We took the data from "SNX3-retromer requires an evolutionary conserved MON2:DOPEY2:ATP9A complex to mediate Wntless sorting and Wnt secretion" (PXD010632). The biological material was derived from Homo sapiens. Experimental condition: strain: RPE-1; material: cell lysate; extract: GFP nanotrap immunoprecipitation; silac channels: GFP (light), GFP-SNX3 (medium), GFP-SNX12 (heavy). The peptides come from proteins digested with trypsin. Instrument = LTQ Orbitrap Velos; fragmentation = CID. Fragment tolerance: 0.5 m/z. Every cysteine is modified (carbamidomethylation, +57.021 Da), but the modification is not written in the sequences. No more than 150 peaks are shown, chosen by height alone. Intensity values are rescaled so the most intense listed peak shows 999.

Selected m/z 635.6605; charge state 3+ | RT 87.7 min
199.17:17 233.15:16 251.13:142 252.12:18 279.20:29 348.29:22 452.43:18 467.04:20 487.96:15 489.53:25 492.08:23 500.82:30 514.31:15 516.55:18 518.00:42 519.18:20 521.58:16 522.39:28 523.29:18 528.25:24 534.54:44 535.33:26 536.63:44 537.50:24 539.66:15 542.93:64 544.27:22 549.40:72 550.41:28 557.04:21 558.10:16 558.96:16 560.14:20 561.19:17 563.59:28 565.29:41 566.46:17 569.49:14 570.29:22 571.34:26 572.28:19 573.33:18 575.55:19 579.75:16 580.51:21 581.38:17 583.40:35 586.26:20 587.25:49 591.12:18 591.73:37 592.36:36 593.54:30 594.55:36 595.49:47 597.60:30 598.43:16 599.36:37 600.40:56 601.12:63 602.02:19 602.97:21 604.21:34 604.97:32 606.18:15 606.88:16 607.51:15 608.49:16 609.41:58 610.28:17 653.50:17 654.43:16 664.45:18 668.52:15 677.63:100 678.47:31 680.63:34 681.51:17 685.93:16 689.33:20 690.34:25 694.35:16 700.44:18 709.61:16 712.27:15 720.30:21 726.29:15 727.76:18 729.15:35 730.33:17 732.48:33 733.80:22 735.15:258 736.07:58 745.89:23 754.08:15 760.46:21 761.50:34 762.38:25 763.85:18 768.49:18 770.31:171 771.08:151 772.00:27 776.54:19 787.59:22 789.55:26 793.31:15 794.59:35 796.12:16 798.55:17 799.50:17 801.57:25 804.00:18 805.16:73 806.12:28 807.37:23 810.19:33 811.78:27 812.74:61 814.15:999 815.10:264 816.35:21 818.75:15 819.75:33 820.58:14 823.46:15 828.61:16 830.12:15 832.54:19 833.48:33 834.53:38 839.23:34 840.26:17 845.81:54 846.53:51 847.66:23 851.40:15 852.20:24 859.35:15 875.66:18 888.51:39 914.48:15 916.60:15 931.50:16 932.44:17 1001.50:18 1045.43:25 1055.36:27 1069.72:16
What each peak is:
mz,ion
814.15,y15^2
735.15,y13^2
770.31,y14^2
251.13,a2 or y2-NH3
677.63,y12^2
794.59,y7
279.20,b2
Peptide call: DYSADTLAHHNDIALLK(+8) (99%)
Mods: a heavy SILAC label on K17
Elemental formula: C77[13C]6H129N21[15N]2O28
Theoretical neutral mass: 1903.9519 Da
Intensity explained: 30%
Bond coverage: 5 of 16
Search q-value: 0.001
From protein: Urokinase-type plasminogen activator (PLAU, P00749)
Measured neutral mass: 1903.960 Da